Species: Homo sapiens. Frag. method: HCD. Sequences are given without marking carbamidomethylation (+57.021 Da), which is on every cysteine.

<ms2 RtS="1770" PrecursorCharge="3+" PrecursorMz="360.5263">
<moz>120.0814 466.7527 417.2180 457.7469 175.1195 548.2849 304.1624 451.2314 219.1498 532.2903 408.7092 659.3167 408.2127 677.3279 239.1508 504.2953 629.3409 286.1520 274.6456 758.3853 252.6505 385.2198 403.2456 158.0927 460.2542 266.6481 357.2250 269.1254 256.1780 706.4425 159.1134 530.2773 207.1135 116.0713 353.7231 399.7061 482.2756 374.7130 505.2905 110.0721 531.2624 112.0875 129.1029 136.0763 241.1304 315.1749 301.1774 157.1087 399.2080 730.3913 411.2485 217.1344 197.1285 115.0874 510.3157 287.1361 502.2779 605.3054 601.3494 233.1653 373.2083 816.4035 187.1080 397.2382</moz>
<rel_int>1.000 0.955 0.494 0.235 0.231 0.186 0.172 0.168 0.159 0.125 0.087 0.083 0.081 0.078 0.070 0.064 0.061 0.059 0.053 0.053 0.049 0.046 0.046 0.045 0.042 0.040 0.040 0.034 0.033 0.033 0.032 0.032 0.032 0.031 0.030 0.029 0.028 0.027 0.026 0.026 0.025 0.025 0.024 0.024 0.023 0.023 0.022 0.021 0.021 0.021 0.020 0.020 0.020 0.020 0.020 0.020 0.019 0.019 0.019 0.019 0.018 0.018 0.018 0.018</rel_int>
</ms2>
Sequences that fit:
1) FVREPFER: 99%
Modifications: none
Error: +1.0 ppm
Intensity explained: 84%
Backbone bonds with an ion: 7 of 7
Interpreted peaks: 175.12 (y1); 304.16 (y2); 451.23 (y3); 548.28 (y4); 274.65 (y4^2); 677.33 (y5); 417.22 (y6^2); 466.75 (y7^2); 403.25 (b3); 532.29 (b4); 266.65 (b4^2); 629.34 (b5); 315.17 (b5^2); 157.11 (y1-18); 158.09 (y1-17); 286.15 (y2-18); 287.14 (y2-17); 530.28 (y4-18); 531.26 (y4-17); 659.32 (y5-18); 816.40 (y6-17); 408.21 (y6-18^2); 408.71 (y6-17^2); 457.75 (y7-18^2); 219.15 (a2); 504.30 (a4); 601.35 (a5); 256.18 (int. VR); 385.22 (int. VRE); 482.28 (int. VREP); 112.09 (Imm-R-17); 120.08 (Imm-F)